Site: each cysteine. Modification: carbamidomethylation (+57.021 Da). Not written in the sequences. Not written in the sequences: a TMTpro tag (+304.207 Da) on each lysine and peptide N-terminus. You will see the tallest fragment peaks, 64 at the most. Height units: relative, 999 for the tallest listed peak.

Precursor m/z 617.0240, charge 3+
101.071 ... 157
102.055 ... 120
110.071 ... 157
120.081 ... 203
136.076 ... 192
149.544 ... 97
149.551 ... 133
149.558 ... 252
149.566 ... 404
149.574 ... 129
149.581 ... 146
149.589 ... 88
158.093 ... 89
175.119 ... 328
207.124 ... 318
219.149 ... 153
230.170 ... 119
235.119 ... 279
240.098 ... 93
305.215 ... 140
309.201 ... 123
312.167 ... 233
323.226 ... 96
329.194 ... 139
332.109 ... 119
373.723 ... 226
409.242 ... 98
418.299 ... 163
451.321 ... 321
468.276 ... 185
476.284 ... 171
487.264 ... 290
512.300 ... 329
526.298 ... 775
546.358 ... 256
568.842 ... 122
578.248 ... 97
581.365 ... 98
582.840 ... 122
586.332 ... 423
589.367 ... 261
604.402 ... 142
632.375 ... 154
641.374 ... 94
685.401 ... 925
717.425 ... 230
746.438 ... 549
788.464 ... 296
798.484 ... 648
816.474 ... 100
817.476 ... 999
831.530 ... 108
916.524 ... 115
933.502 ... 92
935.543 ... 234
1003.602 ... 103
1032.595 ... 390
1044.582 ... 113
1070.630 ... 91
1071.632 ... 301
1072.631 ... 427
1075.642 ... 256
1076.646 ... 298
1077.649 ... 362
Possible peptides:
* LQAEAPHIVVGTPGR	very strong, 99%
Modifications: only the fixed ones
Molecular formula: C76[13C]7H138N22[15N]2O23
Calculated mass: 1848.0542 Da
Error: -2.2 ppm
Explained intensity: 53%
Source protein: Eukaryotic initiation factor 4A-II (Eif4a2, P10630)
Species: Mus musculus
Precursor neutral mass: 1848.050 Da
Stretches of unproven order: A3-E4, G11-T12, P13-G14
Peaks accounted for:
immonium Q: 101.071
immonium E: 102.055
immonium H: 110.071
y1-17: 158.093
y1: 175.119
PH-28 internal: 207.124
PH internal: 235.119
intact tag: 305.215
y3-17: 312.167
y3: 329.194
b1: 418.299
y9(2+): 468.276
y5: 487.264
b7(2+): 526.298
b2: 546.358
b8(2+): 582.840
y6: 586.332
b9(2+): 632.375
y7: 685.401
b4: 746.438
y8: 798.484
b5: 817.476
y9: 935.543
y10: 1032.595

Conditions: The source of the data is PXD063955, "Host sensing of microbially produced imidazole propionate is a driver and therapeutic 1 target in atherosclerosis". The biological material was derived from Mus musculus. Cells lysed in 2% SDS/TCEP buffer with protease and phosphatase inhibitors, boiled, clarified; protein digested and analysed by LC-MS/MS on an Orbitrap Fusion, likely isobaric-labelled multiplexes with peptide fractions. The peptides come from proteins digested with trypsin. The measurements used Orbitrap Fusion as the mass spectrometer and HCD for fragmentation.